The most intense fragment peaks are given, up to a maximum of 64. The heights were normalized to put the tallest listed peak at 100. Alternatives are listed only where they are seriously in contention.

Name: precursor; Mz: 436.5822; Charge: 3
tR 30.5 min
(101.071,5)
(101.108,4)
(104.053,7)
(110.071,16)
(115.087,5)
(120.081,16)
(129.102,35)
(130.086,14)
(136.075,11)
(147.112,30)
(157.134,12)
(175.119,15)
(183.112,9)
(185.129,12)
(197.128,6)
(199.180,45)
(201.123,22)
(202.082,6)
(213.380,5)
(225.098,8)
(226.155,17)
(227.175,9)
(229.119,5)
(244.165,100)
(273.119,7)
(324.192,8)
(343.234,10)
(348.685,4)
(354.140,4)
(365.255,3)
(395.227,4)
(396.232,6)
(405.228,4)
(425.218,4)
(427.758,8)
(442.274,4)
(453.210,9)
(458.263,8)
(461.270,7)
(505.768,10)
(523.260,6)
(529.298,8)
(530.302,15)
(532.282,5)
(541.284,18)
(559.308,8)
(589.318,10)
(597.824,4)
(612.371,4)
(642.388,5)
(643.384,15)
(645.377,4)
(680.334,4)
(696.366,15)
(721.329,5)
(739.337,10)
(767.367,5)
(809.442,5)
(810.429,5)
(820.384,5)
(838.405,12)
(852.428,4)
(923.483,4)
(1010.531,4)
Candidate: ILASNLHTDVPK
Probability: 0.99
Modified residues: none; Chemical formula: C58H98N16O18; Precursor mass error: +0.2 ppm; Explained intensity: 63%; Bond coverage: 11 of 11; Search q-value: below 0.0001; Source protein: DNA polymerase III subunit gamma/tau (dnaX, A0ABY0U4B1); Position in protein: 529-540
Assigned peaks: y2 (244.165) | a2 (199.180) | y1-H2O (129.102) | y1 (147.112) | y10²⁺ (541.284) | y2-H2O (226.155) | imm. H (110.071) | y6 (696.366) | y1-NH3 (130.086) | int(LA-CO) (157.134) | int(LA) (185.129) | y3 (343.234) | y11-NH3²⁺ (589.318) | y9²⁺ (505.768) | int(HTDV) (453.210) | b2 (227.175) | y5 (559.308) | y4 (458.263) | int(ASN) (273.119) | int(SN) (202.082) | int(VP) (197.128) | y7 (809.442) | y10-H2O²⁺ (532.282) | y11²⁺ (597.824) | y7²⁺ (405.228) | int(HTD) (354.140) | imm. K (101.108) | y6²⁺ (348.685) | b6 (612.371) | y8 (923.483) | y9 (1010.531)

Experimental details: Sampled organism(s): Maribacter sp. MAR_2009_72. Sample conditions: strain: MAR_2009_72 (DSM 29384); material: cells; medium: HaHa_100V with 0.3 g/L casamino acids; treatment: galactose; dose: 2 g/L; time: harvest at OD600 0.25. Digested with trypsin. Note that the data were acquired on Q Exactive HF with HCD fragmentation.